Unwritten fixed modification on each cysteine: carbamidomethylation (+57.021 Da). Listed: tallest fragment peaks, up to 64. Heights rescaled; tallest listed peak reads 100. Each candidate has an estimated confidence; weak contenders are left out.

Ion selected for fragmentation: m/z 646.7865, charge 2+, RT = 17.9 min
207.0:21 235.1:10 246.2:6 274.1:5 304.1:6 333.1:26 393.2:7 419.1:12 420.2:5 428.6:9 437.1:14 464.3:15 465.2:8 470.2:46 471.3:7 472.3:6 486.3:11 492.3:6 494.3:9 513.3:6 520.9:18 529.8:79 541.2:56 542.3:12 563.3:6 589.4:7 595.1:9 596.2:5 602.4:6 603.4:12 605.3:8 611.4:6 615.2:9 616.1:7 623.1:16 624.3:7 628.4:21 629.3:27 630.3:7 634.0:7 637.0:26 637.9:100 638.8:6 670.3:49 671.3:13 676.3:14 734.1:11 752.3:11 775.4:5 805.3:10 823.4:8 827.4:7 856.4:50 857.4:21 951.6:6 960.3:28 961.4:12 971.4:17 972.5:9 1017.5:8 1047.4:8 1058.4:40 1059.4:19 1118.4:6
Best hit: SFSDWEAHSAR
P(correct): 99%
Could also be: none
Calculated mass: 1291.5582 Da
Intensity explained: 74%
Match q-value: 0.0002
Protein match: Gamma-crystallin N (Crygn, D3ZEG1)
Protein positions: 162-172
Protein's organism: Rattus norvegicus
Residues the ladder does not order: none
Matched peaks:
| m/z | ion |
|---|---|
| 207.0 | a2 |
| 235.1 | b2 |
| 246.2 | y2 |
| 304.1 | b3-H2O |
| 333.1 | y3 |
| 419.1 | b4-H2O |
| 428.6 | y7^2 |
| 437.1 | b4 |
| 470.2 | y4 |
| 471.3 | y4 iso1 |
| 486.3 | y8^2 |
| 529.8 | y9^2 |
| 541.2 | y5 |
| 542.3 | y5 iso1 |
| 603.4 | y10^2 |
| 605.3 | b5-H2O |
| 623.1 | b5 |
| 624.3 | b5 iso1 |
| 637.9 | p-H2O^2 |
| 670.3 | y6 |
| 671.3 | y6 iso1 |
| 734.1 | b6-H2O |
| 752.3 | b6 |
| 805.3 | b7-H2O |
| 823.4 | b7 |
| 856.4 | y7 |
| 857.4 | y7 iso1 |
| 960.3 | b8 |
| 961.4 | b8 iso1 |
| 971.4 | y8 |
| 972.5 | y8 iso1 |
| 1047.4 | b9 |
| 1058.4 | y9 |
| 1059.4 | y9 iso1 |
| 1118.4 | b10 |

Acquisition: The sample analysed here came from Rattus norvegicus. The digesting enzyme was trypsin. What were the spectra measured on? LTQ Orbitrap Velos. Expect fragment mass errors of up to 0.5 m/z.